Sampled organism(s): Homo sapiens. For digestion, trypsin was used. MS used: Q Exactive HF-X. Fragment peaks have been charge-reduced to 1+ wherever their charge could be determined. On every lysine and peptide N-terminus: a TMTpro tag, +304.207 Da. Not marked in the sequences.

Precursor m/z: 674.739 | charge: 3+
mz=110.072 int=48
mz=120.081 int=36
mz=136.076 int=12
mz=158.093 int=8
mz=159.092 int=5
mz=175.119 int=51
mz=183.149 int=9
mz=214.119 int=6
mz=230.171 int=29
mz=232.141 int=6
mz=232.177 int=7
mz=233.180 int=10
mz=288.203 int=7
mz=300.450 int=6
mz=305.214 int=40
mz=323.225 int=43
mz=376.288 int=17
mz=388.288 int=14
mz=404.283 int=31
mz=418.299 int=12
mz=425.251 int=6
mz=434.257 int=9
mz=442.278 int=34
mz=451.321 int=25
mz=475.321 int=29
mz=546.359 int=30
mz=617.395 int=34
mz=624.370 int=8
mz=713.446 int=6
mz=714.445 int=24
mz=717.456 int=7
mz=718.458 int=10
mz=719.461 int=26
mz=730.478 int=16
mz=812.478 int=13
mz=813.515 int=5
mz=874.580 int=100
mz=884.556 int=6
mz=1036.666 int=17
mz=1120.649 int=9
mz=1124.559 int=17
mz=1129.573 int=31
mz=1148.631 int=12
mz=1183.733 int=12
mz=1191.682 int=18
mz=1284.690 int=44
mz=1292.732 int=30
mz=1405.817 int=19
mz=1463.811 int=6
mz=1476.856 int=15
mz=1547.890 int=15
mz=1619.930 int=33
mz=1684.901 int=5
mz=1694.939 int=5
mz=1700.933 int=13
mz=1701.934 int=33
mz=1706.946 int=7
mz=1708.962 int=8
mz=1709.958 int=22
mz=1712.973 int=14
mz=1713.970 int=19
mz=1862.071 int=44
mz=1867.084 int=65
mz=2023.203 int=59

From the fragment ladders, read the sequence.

Precursor (3+) at m/z 674.739: neutral mass 2021.195 Da.

y series from the C-terminal end, starting value H2O + H+ (19.018):
y1 175.119: +156.101 = R
y2 232.141: +57.022 = G
y4 442.278: +210.137 = tentatively L/I + P, order unknown
y5 874.580: +432.302 = K(+304.21)
y7 1120.649: +246.069 = tentatively D + M, order unknown
y8 1191.682: +71.033 = A
y9 1292.732: +101.050 = T
y10 1405.817: +113.085 = L/I
y11 1476.856: +71.039 = A
y12 1547.890: +71.034 = A
From the end of the y ladder to the whole peptide (MH+): 474.31 = tentatively A + V, or G + L/I, after taking off the terminal +304.21, order unknown

b-ion series, N-terminus onward, starting at 1.007 (a proton):
b1 404.283: +403.276 = V with the terminal +304.21
b2 475.321: +71.038 = A
b3 546.359: +71.038 = A
b4 617.395: +71.036 = A
b5 730.478: +113.083 = L/I
b? 1148.631: +418.153 = a stretch of undetermined residues

Together the steps give VAAALTA{246.069}K{210.137}GR, with each open stretch written as its mass. Mass does not tell L from I, so L stands for either.

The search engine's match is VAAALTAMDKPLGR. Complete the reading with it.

The gap of 246.069 is MD, calculated 246.067.
The gap of 210.137 is PL, calculated 210.137.
Its calculated mass is 2021.195 Da, and the precursor gives 2021.195.

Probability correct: 0.99
Peaks accounted for:
- y1-NH3, 158.093
- y1, 175.119
- internal AAA, 214.119
- y2, 232.141
- whole tag, 305.214
- a1, 376.288
- b1, 404.283
- y4-NH3, 425.251
- y4, 442.278
- b2, 475.321
- b3, 546.359
- b4, 617.395
- b5, 730.478
- b6-H2O, 813.515
- y5, 874.580
- b7-H2O, 884.556
- y7, 1120.649
- b9, 1148.631
- y8, 1191.682
- y9, 1292.732
- y10, 1405.817
- y11, 1476.856
- y12, 1547.890